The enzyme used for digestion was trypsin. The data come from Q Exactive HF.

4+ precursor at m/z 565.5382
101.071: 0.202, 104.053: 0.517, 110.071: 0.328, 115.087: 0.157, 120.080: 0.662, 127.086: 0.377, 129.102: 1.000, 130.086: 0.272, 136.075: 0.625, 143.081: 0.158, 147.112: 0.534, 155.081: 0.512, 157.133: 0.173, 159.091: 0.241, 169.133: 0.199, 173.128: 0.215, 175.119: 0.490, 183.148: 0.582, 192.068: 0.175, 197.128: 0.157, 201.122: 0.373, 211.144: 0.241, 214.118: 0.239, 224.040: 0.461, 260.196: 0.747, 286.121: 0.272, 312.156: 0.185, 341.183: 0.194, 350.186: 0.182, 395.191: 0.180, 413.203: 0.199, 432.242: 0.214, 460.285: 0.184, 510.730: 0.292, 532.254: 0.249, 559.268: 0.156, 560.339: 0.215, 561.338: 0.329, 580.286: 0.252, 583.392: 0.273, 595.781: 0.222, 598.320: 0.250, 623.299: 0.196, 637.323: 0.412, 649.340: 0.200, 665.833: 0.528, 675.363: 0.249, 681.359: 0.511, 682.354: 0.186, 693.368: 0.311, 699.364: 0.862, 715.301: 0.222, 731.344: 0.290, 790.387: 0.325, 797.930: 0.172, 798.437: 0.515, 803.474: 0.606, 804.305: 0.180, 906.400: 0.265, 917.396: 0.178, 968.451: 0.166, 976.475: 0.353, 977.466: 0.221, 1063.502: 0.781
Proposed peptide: TGKPVDTVMGPLSWDDKGDLK
Posterior probability: 99%
Alternative assignments: none found
PTMs: none
Calculated monoisotopic mass: 2258.1253 Da
Mass error: -0.7 ppm
Cleavages seen: 13 of 20
Stretches of unproven order: T1-D6, P11-L12, G18-D19
Ions assigned: 104.053 [M immonium], 127.086 [int(GP-CO)], 129.102 [y(1)-H2O], 130.086 [y(1)-NH3], 147.112 [y(1)], 155.081 [int(GP)], 159.091 [W immonium], 169.133 [int(PV-CO)], 173.128 [int(TV-CO)], 183.148 [int(PL-CO)], 197.128 [int(PV)], 201.122 [int(TV)], 211.144 [int(PL)], 260.196 [y(2)], 286.121 [int(MGP)], 312.156 [int(PVD)], 341.183 [b(7)-H2O++], 350.186 [b(7)++], 413.203 [int(PVDT)], 432.242 [y(4)], 532.254 [y(9)++], 560.339 [y(5)], 580.286 [y(10)-NH3++], 598.320 [b(6)], 637.323 [y(11)++], 665.833 [y(12)++], 675.363 [y(6)], 681.359 [b(7)-H2O], 699.364 [b(7)], 731.344 [y(13)++], 790.387 [y(7)], 798.437 [b(8)], 976.475 [y(8)], 1063.502 [y(9)]